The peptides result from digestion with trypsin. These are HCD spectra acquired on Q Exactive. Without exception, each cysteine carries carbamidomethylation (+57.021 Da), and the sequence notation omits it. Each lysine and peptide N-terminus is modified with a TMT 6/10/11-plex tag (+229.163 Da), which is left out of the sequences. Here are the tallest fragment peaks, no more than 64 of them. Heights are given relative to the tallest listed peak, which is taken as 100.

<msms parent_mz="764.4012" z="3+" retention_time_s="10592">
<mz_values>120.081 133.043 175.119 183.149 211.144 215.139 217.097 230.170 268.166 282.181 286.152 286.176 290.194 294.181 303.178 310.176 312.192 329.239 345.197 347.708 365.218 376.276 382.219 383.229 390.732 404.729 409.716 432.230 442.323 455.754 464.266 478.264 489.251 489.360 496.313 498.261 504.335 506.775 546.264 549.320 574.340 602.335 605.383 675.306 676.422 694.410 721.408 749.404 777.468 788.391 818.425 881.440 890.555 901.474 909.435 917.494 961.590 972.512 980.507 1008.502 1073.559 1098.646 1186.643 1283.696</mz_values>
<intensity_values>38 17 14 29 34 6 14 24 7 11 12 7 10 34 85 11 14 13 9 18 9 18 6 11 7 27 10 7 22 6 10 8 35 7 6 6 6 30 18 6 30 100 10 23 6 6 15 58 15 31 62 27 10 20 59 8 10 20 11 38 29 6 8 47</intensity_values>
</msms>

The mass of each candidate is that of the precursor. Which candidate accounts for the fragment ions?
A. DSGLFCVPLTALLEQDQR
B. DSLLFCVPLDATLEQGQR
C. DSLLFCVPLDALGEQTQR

A, sequence DSGLFCVPLTALLEQDQR.

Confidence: confident, 99%
Fragment assignments:
602.335  b4
303.178  y2
909.435  b6
749.404  b5
1283.696  y11
120.081  F immonium
1008.502  b7
489.251  b3
211.144  internal PL
294.181  internal PLT-18
788.391  y6
574.340  a4
183.149  internal PL-28
1073.559  y9
881.440  a6
230.170  whole tag
675.306  y5
901.474  y7
972.512  y8
546.264  y4
133.043  C(cam) immonium
721.408  a5
175.119  y1
312.192  internal PLT
286.152  y2-17
980.507  a7
383.229  internal PLTA
345.197  b1
1186.643  y10
432.230  b2
268.166  internal LTA-18
286.176  internal LTA
496.313  internal PLTAL
215.139  internal LT
Likely also present: VIHDNFGIVEGLMTTVHAITATQK/4 at m/z 764.18, with y1 376.276, b2 442.323, y2 504.335, y3 605.383, y4 676.422, b4 694.410, y5 777.468, y6 890.555, y7 961.590, y8 1098.646